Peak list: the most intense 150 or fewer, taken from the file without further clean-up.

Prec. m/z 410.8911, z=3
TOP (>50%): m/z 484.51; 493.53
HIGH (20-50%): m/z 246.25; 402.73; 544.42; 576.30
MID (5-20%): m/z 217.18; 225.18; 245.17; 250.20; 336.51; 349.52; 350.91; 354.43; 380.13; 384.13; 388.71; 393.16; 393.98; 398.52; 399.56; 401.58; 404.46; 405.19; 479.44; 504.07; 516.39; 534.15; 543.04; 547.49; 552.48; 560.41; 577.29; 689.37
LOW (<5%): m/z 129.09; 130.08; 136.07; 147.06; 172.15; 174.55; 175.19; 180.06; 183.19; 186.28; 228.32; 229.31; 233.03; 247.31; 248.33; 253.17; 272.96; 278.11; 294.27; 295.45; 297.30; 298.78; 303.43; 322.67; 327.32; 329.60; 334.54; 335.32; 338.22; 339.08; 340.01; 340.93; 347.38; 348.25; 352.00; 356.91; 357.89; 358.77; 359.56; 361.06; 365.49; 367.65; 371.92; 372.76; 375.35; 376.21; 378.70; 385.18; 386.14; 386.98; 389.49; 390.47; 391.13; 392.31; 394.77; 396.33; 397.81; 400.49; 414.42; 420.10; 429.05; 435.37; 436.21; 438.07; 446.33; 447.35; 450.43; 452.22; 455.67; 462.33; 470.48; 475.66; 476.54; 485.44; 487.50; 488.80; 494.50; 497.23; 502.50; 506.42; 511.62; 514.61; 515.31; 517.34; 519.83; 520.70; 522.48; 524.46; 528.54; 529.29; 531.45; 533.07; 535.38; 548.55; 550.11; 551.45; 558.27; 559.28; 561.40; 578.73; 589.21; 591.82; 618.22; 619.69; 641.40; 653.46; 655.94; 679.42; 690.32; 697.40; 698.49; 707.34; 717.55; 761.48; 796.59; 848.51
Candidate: HSPLVHNAEVK (very high)
Modified residues: none | Molecular formula: C54H87N17O16 | Calculated monoisotopic mass: 1229.6517 Da | Mass error: -0.2 ppm | Share of listed intensity explained: 44% | Bonds covered: 8 of 10 | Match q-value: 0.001 | Residues whose order the peaks leave open: P3-L4, A8-E9
Fragment annotation:
y1 147.06
y2 246.25
y4 446.33
y5 560.41
y6 697.40
y6(2+) 349.52
y7(2+) 398.52
y9(2+) 504.07
y10(2+) 547.49
b2 225.18
b4 435.37
b7(2+) 393.16
b9(2+) 493.53
b10(2+) 543.04
b5-18 516.39
b9-18(2+) 484.51
b6(2+) or y9(3+) 336.51
precursor-18(3+) 405.19
b4 M+1 436.21
b5-18 M+1 517.34
y5 M+1 561.40
y6 M+1 698.49

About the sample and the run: The study covers Bathymodiolus thermophilus and Bathymodiolus azoricus. Experimental condition: material: gill tissue. The protein sample was treated with trypsin for digestion. Fragment tolerance: 0.5 m/z.